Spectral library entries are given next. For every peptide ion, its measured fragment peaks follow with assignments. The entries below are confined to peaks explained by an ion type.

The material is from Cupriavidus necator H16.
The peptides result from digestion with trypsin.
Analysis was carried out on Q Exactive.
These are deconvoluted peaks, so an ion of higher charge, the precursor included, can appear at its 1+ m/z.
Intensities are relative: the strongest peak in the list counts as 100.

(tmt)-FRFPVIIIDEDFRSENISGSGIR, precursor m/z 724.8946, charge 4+
102.056;12 <E immonium>
112.088;6 <R-NH3 immonium>
120.082;42 <F immonium>
158.093;9 <y1-NH3>
169.134;13 <internal-PV-CO>
175.120;36 <y1>
197.130;11 <internal-PV>
229.120;5 <internal-ID>
230.172;36 <intact tag>
533.344;14 <b2>
576.312;12 <y6>
663.385;11 <b3-NH3>
803.439;7 <y8>
848.537;19 <a5>
876.532;15 <b5>
961.622;13 <a6>
989.617;25 <b6>
1002.515;8 <y18-NH3++>
1019.514;8 <y10>
1074.704;7 <a7>
1102.703;24 <b7>
1215.786;8 <b8>
1322.685;100 <y12>
1330.813;26 <b9>
1459.856;6 <b10>
1566.756;14 <y14>
1574.884;47 <b11>
1681.779;13 <y15>
1794.866;16 <y16>
1907.951;17 <y17>
2021.034;9 <y18>
2208.166;7 <b16>
2217.153;6 <y20>
2896.555;100 <p>
Estimated probability: 0.99

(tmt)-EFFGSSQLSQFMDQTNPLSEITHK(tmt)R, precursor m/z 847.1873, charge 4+
101.072;29 <Q immonium>
102.056;7 <E immonium>
104.054;10 <M immonium>
110.072;18 <H immonium>
120.082;65 <F immonium>
175.120;31 <y1>
198.089;12 <internal-SQ-H2O>
201.125;9 <internal-LS>
212.104;9 <internal-NP>
216.099;34 <internal-SQ>
230.171;50 <intact tag>
244.094;10 <internal-DQ>
359.214;12 <b1>
506.284;21 <b2>
532.378;8 <y2>
646.384;7 <y9-H2O++>
653.352;28 <b3>
710.375;59 <b4>
769.410;7 <a5>
770.485;11 <y4>
779.395;19 <b5-H2O>
797.405;54 <b5>
866.429;43 <b6-H2O>
984.500;14 <a7>
994.485;29 <b7-H2O>
1012.496;73 <b7>
1079.048;7 <y16-NH3++>
1099.654;9 <y7>
1125.582;41 <b8>
1194.594;15 <b9-H2O>
1212.608;14 <b9>
1309.783;100 <y9>
1423.828;45 <y10>
1524.874;53 <y11>
1635.908;36 <y12-NH3>
1652.930;49 <y12>
1750.931;12 <y13-NH3>
1767.955;57 <y13>
1898.998;72 <y14>
2046.068;57 <y15>
2174.113;10 <y16>
2261.163;21 <y17>
Estimated probability: 0.99